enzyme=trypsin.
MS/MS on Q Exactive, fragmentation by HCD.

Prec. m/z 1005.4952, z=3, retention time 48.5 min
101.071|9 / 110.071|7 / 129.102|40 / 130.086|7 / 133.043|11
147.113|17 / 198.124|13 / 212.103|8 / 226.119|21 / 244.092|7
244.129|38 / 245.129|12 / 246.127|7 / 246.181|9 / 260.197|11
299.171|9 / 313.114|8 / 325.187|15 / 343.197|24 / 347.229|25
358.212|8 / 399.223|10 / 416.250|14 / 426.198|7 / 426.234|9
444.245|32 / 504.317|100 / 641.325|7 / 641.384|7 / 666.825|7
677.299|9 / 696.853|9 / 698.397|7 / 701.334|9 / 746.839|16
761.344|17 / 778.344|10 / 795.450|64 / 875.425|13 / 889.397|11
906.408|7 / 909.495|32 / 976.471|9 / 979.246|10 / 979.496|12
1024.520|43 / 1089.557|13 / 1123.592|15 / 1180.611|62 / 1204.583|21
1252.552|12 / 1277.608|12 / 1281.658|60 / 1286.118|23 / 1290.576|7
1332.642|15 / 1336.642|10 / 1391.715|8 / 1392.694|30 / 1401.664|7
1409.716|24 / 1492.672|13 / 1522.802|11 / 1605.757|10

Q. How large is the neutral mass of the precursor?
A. The neutral mass is 3013.464 Da, from (m/z − 1.00728) × 3.

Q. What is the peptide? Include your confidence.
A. N(deam)KVTPNGYTLDQC(cam)IQTGVDNPGHPFIK
How sure: high, 99%

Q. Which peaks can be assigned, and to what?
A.
147.113: y1
260.197: y2
504.317: y4
698.397: y6
795.450: y7
909.495: y8
1024.520: y9
1123.592: y10
1180.611: y11
1281.658: y12
1409.716: y13
1522.802: y14
1286.118: y23++
1336.642: y24++
244.129: b2
343.197: b3
444.245: b4
875.425: b8
976.471: b9
1089.557: b10
1204.583: b11
1332.642: b12
666.825: b12++
1492.672: b13
746.839: b13++
1605.757: b14
129.102: y1-H2O
130.086: y1-NH3
1391.715: y13-H2O
1392.694: y13-NH3
696.853: y13-NH3++
1277.608: y23-NH3++
226.119: b2-H2O
325.187: b3-H2O
426.234: b4-H2O
416.250: a4
212.103: int(PN)
244.092: int(DQ)
245.129: int(PF)
358.212: int(PFI)
426.198: int(VDNP)
101.071: imm Q
110.071: imm H
133.043: imm C(cam)